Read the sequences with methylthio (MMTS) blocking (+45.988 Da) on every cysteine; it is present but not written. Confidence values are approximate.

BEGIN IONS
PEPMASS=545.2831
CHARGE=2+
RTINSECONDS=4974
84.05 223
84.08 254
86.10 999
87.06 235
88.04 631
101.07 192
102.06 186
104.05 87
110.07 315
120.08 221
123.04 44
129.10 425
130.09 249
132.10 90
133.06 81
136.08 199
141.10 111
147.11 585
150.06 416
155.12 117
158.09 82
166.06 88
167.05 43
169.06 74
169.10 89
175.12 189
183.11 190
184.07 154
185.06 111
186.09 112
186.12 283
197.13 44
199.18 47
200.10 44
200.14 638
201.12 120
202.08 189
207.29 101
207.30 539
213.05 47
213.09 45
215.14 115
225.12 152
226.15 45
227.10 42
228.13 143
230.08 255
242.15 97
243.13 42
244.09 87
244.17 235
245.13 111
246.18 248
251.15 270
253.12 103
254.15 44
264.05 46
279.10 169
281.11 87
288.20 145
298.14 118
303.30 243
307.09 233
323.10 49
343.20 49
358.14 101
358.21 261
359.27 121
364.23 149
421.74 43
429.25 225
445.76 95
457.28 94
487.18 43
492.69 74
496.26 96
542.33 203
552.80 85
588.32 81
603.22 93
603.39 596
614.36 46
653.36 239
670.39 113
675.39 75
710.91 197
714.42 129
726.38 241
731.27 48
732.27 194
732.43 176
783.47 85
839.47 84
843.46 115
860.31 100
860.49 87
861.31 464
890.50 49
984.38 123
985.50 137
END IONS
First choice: NDQEPFLVK (high, 99%)
Chemical formula: C49H76N12O16; Error: +1.3 ppm; Explained intensity: 39%; Backbone bonds with an ion: 6 of 8; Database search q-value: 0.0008; Protein's organism: Mus musculus; Precursor neutral mass: 1088.552 Da; Residues the ladder does not order: N1-D2, P5-F6
Peak annotations:
147.11  y1
246.18  y2
359.27  y3
603.39  y5
732.43  y6
860.49  y7
230.08  b2
358.14  b3
487.18  b4
129.10  y1-H2O
130.09  y1-NH3
714.42  y6-H2O
843.46  y7-NH3
421.74  y7-H2O(2+)
213.05  b2-NH3
87.06  a1
202.08  a2
358.21  internal PFL
457.28  internal PFLV
84.05  Imm-E-H2O
84.08  Imm-K-NH3
86.10  Imm-L/I
88.04  Imm-D
101.07  Imm-Q
102.06  Imm-E
120.08  Imm-F

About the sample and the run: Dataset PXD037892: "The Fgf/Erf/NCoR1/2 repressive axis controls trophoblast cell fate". Species: Mus musculus. The sample: strain: TSGFP trophoblast stem cell line; material: trophoblast stem cells; genotype: Tbl1x-3xFlag overexpression; treatment: PD0325901; dose: 3 µM; extract: anti-FLAG co-immunoprecipitation of nuclear extract, on-bead digest; method: Q Exactive HF. The digestion used trypsin. MS/MS fragmentation: HCD.